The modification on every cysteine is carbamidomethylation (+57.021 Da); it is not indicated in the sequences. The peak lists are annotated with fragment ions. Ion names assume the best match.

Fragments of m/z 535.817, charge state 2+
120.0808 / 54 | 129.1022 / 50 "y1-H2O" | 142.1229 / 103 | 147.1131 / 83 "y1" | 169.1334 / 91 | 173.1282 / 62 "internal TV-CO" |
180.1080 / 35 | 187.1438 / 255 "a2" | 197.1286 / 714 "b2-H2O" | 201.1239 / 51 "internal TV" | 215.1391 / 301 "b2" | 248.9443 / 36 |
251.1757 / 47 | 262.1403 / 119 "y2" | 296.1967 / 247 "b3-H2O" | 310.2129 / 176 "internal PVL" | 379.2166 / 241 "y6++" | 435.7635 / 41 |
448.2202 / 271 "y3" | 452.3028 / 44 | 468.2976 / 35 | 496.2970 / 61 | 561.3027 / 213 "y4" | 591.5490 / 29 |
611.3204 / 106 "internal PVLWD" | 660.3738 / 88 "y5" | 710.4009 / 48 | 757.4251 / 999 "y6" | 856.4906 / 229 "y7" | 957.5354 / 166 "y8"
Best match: ITVPVLWDK, probability 99%
Mods: none; Monoisotopic mass: 1069.6172 Da; Explained intensity: 88%; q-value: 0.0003

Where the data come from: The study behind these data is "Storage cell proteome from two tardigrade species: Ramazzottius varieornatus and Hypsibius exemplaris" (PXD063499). Species in the dataset: Ramazzottius varieornatus and Hypsibius exemplaris. Sample details: material: storage cells; treatment: starved 48 h. Enzyme: trypsin. These are HCD spectra acquired on Orbitrap Exploris 480.